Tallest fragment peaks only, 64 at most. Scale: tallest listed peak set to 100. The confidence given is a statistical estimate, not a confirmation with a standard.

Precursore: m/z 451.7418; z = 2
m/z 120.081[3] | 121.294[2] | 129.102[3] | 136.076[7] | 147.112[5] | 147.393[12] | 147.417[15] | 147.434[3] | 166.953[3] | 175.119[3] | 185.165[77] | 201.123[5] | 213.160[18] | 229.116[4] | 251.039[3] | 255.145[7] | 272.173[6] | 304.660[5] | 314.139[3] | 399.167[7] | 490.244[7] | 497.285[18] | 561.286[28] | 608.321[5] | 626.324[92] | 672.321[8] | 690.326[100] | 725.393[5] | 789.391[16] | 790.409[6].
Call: LVEAM(ox)APR
Conf.: high
Modifications: oxidation on M5
Molecular formula: C38H67N11O12S
Share of listed intensity explained: 83%
Bonds covered: 6 of 7
Neutral mass: 901.469 Da
Stretches of unproven order: M5-A6
Peak labels:
| m/z | ion |
|---|---|
| 175.119 | y1 |
| 185.165 | a2 |
| 201.123 | internal VE-CO |
| 213.160 | b2 |
| 229.116 | internal VE |
| 255.145 | y2-NH3 |
| 272.173 | y2 |
| 490.244 | y4 |
| 497.285 | y5-CH4SO |
| 561.286 | y5 |
| 626.324 | y6-CH4SO |
| 672.321 | y6-H2O |
| 690.326 | y6 |
| 725.393 | y7-CH4SO |
| 789.391 | y7 |

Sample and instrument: The study covers Spodoptera frugiperda and Trichoplusia ni. Recorded for this sample: strain: High Five; material: cells; extract: tryptic peptides, high pH reversed-phase prefractionated; method: MaxQuant Andromeda peak list, HCD FTMS. Proteins were digested with trypsin. The software merged each recognised isotope cluster into one peak at charge 1.